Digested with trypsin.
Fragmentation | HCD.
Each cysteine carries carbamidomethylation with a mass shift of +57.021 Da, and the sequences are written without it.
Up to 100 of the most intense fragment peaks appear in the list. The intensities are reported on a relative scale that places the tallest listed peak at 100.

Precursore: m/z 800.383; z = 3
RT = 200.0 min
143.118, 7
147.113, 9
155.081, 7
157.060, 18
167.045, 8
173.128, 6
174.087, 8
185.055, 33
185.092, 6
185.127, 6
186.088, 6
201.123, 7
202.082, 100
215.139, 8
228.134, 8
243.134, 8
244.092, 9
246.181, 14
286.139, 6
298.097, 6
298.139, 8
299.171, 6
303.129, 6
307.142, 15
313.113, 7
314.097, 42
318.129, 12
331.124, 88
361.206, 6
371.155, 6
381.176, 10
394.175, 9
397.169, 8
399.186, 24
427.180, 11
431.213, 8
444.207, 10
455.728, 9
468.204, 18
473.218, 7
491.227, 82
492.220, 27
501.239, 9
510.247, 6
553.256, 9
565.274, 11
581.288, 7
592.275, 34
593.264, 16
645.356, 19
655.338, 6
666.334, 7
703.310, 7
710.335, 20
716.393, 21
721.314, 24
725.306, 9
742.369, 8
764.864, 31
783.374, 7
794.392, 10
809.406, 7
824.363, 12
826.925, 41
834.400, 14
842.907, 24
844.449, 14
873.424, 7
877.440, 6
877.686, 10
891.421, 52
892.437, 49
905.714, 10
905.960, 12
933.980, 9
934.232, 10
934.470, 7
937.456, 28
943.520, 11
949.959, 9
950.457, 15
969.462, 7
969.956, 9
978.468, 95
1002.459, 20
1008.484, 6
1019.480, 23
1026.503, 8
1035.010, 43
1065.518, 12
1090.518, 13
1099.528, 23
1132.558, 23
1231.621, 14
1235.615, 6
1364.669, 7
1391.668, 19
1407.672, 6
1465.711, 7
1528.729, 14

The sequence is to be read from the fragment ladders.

A neutral mass of 2398.127 Da follows from the precursor at m/z 800.383 with charge 3+.

Reading from the C-terminal end, the y series starts at water plus a proton (19.018):
y1 147.113: +128.095 = K
y2 307.142: +160.029 = C(+57.02)
y3 394.175: +87.033 = S
y4 491.227: +97.052 = P
y5 592.275: +101.048 = T
y6 721.314: +129.039 = possibly E
y7 834.400: +113.086 = L/I
y8 891.421: +57.021 = G
y9 1019.480: +128.059 = Q
y10 1132.558: +113.078 = L/I
y11 1231.621: +99.063 = V
y12 1391.668: +160.047 = C(+57.02)
y13 1528.729: +137.061 = H
From the final y ion to the full peptide (MH+): 870.41 = a gap that this step does not resolve

Beginning at a proton (1.007), read the b ions from the N-terminus:
b2 202.082: +201.075 = possibly N + S
b3 331.124: +129.042 = E
b4 444.207: +113.083 = L/I
b(n) 1008.484: +564.277 = a gap that this step does not resolve

Between the cleavages of b 444.207 and y 1528.729, by the precursor mass: 427.21 = a gap that this step does not resolve

From these steps alone: <201.075>EL<427.21>HCVLQGL<129.039>TPSCK. Any L could be I.

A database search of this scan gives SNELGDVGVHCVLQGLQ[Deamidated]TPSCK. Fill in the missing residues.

The gap of 201.075 is SN, calculated 201.075.
The gap of 427.21 is GDVGV, calculated 427.207.
The gap of 129.039 is Q[Deamidated], calculated 129.043.
The peptide's calculated mass is 2398.126 Da.

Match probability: 0.99
Interpreted peaks:
202.082,b2
978.468,y18^2
331.124,b3
491.227,y4
891.421,y8
892.437,y16^2
1035.010,y19^2
314.097,b3-NH3
592.275,y5
185.055,b2-NH3
764.864,y13^2
842.907,y15^2
721.314,y6
1132.558,y10
1019.480,y9
1099.528,y20^2
1002.459,y9-NH3
1391.668,y12
307.142,y2
950.457,y17^2 13C
834.400,y7
1528.729,y13
1231.621,y11
1090.518,y20-H2O^2
427.180,b4-NH3
444.207,b4
394.175,y3
244.092,int NE
949.959,y17^2
147.113,y1
969.956,y18-NH3^2
1026.503,y19-NH3^2
243.134,int EL
174.087,a2
215.139,int EL-CO
783.374,b15^2
313.113,b3-H2O
873.424,y8-H2O
969.462,y18-H2O^2
703.310,y6-H2O
473.218,y4-H2O
299.171,int LQG
298.097,int HC
303.129,a3
286.139,int LGD
1008.484,b10
185.092,int PS
510.247,y9^2
186.088,int QG